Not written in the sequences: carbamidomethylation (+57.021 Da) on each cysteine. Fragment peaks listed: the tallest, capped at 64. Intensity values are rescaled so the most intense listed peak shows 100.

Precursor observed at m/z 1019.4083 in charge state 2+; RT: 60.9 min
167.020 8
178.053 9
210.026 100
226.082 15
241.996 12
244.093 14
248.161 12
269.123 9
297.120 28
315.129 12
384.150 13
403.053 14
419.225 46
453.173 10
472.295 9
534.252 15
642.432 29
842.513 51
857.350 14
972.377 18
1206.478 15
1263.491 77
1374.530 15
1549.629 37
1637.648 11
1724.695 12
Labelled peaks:
y(2): 248.161
y(4): 419.225
y(5): 534.252
y(7): 857.350
y(8): 972.377
y(10): 1206.478
y(11): 1263.491
y(14): 1549.629
b(2): 244.093
b(3): 315.129
y(12)-NH3: 1374.530
b(2)-H2O: 226.082
b(3)-H2O: 297.120
b(4)-H2O: 384.150
Likeliest peptide: ENASSGTQGSFDCYDGNTK
Reliability: very high
Mods: only the fixed ones
Theoretical neutral mass: 2036.8018 Da
Share of listed intensity explained: 55%
Backbone bonds with an ion: 10 of 18
Protein match: Hemolysin (PA0122, Q9I710)
Residues: 66-84
Neutral mass: 2036.802 Da

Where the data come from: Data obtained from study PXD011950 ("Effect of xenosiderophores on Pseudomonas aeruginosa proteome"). This one is from Pseudomonas aeruginosa PAO1. Digest: trypsin. The measurements were made on Q Exactive.